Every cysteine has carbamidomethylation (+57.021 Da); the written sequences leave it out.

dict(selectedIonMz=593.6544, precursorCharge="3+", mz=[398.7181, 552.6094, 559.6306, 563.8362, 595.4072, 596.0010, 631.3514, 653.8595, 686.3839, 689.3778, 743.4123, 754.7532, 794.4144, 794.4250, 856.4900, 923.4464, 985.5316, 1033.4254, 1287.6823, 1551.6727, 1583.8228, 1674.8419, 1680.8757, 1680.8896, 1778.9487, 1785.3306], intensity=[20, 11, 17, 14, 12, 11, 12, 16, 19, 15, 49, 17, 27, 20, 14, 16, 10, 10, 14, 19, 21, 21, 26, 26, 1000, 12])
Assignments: no assignments
Best hit: unknown
Neutral mass: 1777.941 Da

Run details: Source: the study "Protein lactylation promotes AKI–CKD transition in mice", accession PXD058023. The sample was obtained from Mus musculus. Conditions of this sample: material: kidney. Protease used: trypsin. Measured on timsTOF Pro. The software merged each recognised isotope cluster into one peak at charge 1.